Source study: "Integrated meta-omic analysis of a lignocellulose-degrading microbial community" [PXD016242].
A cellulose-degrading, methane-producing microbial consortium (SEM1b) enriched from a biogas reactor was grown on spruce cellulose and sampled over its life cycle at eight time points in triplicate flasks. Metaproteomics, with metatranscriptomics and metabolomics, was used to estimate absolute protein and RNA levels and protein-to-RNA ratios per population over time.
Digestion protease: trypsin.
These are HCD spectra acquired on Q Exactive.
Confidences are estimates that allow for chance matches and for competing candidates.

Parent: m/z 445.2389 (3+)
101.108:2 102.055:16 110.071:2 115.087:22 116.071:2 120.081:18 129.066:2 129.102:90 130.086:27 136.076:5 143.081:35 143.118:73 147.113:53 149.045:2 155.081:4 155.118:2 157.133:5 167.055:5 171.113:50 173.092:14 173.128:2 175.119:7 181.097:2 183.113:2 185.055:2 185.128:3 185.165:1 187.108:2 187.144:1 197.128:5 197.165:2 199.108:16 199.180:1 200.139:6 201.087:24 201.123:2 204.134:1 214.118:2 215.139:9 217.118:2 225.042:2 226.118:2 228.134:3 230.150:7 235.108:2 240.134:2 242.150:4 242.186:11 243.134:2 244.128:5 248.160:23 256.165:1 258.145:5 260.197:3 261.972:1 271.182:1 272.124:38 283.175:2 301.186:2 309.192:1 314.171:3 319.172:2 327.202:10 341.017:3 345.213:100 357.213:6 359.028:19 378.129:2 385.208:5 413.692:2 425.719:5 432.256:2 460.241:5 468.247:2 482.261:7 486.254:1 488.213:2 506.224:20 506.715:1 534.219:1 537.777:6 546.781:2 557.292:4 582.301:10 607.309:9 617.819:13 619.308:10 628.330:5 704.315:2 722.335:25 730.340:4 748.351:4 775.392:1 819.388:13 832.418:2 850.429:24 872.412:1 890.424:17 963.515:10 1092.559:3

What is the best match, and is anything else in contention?
VAAEIKDFDPTK
Probability: 0.99

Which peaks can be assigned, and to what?
101.108 (K immonium); 102.055 (E immonium); 115.087 (internal AA-CO); 116.071 (y2-NH3 2+); 120.081 (F immonium); 129.102 (y1-H2O); 130.086 (y1-NH3); 143.081 (internal AA); 143.118 (a2); 147.113 (y1); 171.113 (b2); 173.092 (internal AE-CO); 181.097 (internal PT-H2O); 199.108 (internal PT); 201.087 (internal AE); 215.139 (internal EI-CO); 230.150 (y2-H2O); 242.150 (b3); 242.186 (internal IK); 243.134 (internal EI); 244.128 (internal KD); 248.160 (y2); 272.124 (internal AAE); 314.171 (internal AEI); 327.202 (y3-H2O); 345.213 (y3); 357.213 (internal IKD); 378.129 (internal DFD); 385.208 (internal AAEI); 425.719 (y7 2+); 460.241 (y4); 482.261 (y8 2+); 486.254 (internal EIKD); 506.224 (internal KDFD); 537.777 (y9-H2O 2+); 546.781 (y9 2+); 582.301 (y10 2+); 607.309 (y5); 617.819 (y11 2+); 722.335 (y6); 832.418 (y7-H2O); 850.429 (y7); 963.515 (y8); 1092.559 (y9)

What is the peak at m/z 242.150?
What appears at m/z 242.150 is b3, namely the first 3 residues (VAA), charge 1+.

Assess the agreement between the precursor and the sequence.
The error is +1.8 ppm relative to the theoretical m/z of 445.2381.